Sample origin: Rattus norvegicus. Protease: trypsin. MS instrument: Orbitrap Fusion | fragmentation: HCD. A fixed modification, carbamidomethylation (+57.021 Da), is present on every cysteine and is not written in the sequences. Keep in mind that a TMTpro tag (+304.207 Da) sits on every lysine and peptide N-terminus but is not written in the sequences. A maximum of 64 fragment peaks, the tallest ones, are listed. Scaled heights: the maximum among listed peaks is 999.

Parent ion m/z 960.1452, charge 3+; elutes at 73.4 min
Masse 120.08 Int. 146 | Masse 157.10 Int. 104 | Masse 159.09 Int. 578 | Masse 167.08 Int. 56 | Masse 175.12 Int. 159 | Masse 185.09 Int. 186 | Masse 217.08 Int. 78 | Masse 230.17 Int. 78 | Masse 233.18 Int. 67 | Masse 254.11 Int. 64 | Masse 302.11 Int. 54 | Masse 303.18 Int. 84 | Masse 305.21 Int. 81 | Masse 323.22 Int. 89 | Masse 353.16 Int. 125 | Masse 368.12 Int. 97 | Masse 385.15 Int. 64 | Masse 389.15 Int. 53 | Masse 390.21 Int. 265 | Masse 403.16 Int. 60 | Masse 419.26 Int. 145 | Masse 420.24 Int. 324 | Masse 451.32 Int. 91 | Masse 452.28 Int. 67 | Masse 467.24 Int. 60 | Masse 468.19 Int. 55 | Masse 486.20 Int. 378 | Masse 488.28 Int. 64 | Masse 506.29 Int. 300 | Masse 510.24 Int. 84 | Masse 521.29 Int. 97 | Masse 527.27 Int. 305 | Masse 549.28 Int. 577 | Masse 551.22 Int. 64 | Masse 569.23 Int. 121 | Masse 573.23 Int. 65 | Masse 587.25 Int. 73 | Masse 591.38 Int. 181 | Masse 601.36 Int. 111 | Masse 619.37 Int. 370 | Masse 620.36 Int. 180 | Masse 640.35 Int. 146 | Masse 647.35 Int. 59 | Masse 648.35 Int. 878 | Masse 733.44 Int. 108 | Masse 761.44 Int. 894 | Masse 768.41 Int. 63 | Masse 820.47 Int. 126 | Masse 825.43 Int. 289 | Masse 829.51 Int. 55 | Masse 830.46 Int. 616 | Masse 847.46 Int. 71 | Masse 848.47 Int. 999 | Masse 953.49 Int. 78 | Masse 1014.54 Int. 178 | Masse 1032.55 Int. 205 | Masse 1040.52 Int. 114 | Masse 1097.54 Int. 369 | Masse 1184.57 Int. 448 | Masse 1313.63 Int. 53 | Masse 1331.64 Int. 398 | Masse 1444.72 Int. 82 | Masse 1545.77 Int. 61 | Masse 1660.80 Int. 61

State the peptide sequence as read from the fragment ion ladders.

For precursor m/z 960.1452 and charge 3+: neutral mass 2877.414 Da.

Take water plus a proton (19.018) as the start and read the y series from the C-terminus:
y1 175.12: +156.10 = R
y? 303.18: +128.06 = a gap that may be Q, or A + G (this step gives no order)
y? 390.21: +87.03 = S
y? 527.27: +137.06 = H
y? 640.35: +113.08 = L/I
y? 768.41: +128.06 = Q
y? 825.43: +57.02 = G
y? 953.49: +128.06 = Q
y? 1040.52: +87.03 = S
y? 1097.54: +57.02 = G
y? 1184.57: +87.03 = S
y? 1331.64: +147.07 = F
y? 1444.72: +113.08 = L/I
y? 1545.77: +101.05 = T
y? 1660.80: +115.03 = D
Delta (MH+ - last y): 1217.62 = a gap of unknown composition

b ladder from the N-terminus, baseline proton = 1.007:
b1 420.24: +419.23 = D with the terminal +304.21
b2 549.28: +129.04 = E
b3 648.35: +99.07 = V
b4 761.44: +113.09 = L/I
b5 848.47: +87.03 = S
b7 1032.55: +184.08 = a gap that may be P + S (this step gives no order)

From b 1032.55, y 1660.80 and the neutral mass: 186.08 = W

These steps get as far as DEVLS[gap 184.08]WDTLFSGSQGQLHS[gap 128.06]R, leaving the gaps open. Each L may be isoleucine.

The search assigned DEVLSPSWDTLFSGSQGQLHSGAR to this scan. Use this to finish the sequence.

184.08 Da is PS, whose residues add up to 184.085.
128.06 Da is GA, whose residues add up to 128.059.
The whole peptide comes to 2877.422 Da, against 2877.414 measured.

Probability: 99%
What each peak is: {"848.47": "b5", "761.44": "b4", "648.35": "b3", "830.46": "b5-18", "159.09": "imm W", "549.28": "b2", "1184.57": "y12", "1331.64": "y13", "486.20": "internal-PSWD", "1097.54": "y11", "420.24": "b1", "527.27": "y5", "825.43": "y8", "390.21": "y4", "1032.55": "b7", "185.09": "internal-SP", "620.36": "a3", "1014.54": "b7-18", "175.12": "y1", "640.35": "y6", "120.08": "imm F", "820.47": "a5", "1040.52": "y10", "733.44": "a4", "157.10": "internal-SP-28", "521.29": "a2", "510.24": "y5-17", "303.18": "y3", "1444.72": "y14", "305.21": "cleaved tag", "953.49": "y9", "217.08": "internal-DT", "587.25": "internal-PSWDT", "385.15": "internal-WDT-18", "768.41": "y7", "1545.77": "y15", "1660.80": "y16", "403.16": "internal-WDT", "167.08": "internal-SP-18", "302.11": "internal-WD", "389.15": "internal-SWD", "1313.63": "y13-18"}